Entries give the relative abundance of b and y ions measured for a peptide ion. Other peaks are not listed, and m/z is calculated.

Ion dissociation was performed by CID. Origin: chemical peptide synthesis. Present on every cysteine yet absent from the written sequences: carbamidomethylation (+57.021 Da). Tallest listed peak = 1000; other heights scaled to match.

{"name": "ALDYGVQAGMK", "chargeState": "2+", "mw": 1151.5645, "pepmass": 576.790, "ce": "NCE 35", "data": [[185.1284, 82, "b2"], [278.1533, 38, "y2"], [300.1554, 296, "b3"], [317.1731, 69, "y6(2+)"], [335.1747, 52, "y3"], [406.2119, 171, "y4"], [427.2155, 30, "y8(2+)"], [463.2187, 135, "b4"], [484.7289, 278, "y9(2+)"], [520.2402, 80, "b5"], [534.2704, 307, "y5"], [541.2710, 136, "y10(2+)"], [619.3086, 148, "b6"], [633.3389, 192, "y6"], [690.3604, 1000, "y7"], [747.3672, 67, "b7"], [818.4043, 46, "b8"], [853.4236, 470, "y8"], [875.4258, 33, "b9"], [968.4506, 673, "y9"], [1006.4662, 67, "b10"], [1081.5347, 2, "y10"]]}

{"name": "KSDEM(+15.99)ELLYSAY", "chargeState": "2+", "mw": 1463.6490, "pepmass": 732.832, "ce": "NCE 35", "data": [[216.1343, 11, "b2"], [253.1183, 168, "y2"], [331.1612, 10, "b3"], [340.1503, 269, "y3"], [425.1866, 12, "b7(2+)"], [460.2038, 32, "b4"], [481.7286, 55, "b8(2+)"], [503.2137, 466, "y4"], [563.2603, 275, "b9(2+)"], [606.7763, 378, "b10(2+)"], [607.2392, 378, "b5"], [616.2977, 224, "y5"], [642.2949, 628, "b11(2+)"], [729.3818, 1, "y6"], [736.2818, 12, "b6"], [849.3658, 363, "b7"], [858.4244, 25, "y7"], [962.4500, 1000, "b8"], [1005.4598, 16, "y8"], [1125.5133, 882, "b9"], [1134.5023, 8, "y9"], [1212.5453, 312, "b10"], [1249.5293, 5, "y10"], [1283.5824, 151, "b11"], [1336.5613, 2, "y11"]]}

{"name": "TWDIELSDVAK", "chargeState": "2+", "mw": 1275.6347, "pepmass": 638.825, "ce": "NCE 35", "data": [[218.1499, 16, "y2"], [260.1423, 127, "y5(2+)"], [288.1343, 288, "b2"], [317.2183, 20, "y3"], [381.2056, 2, "y7(2+)"], [403.1612, 258, "b3"], [432.2453, 105, "y4"], [437.7477, 2, "y8(2+)"], [495.2611, 2, "y9(2+)"], [516.2453, 107, "b4"], [519.2773, 176, "y5"], [588.3008, 38, "y10(2+)"], [632.3614, 127, "y6"], [645.2878, 28, "b5"], [758.3719, 67, "b6"], [761.4039, 464, "y7"], [845.4039, 44, "b7"], [874.4880, 269, "y8"], [960.4309, 16, "b8"], [989.5150, 1000, "y9"], [1059.4993, 30, "b9"], [1130.5364, 31, "b10"], [1175.5942, 5, "y10"]]}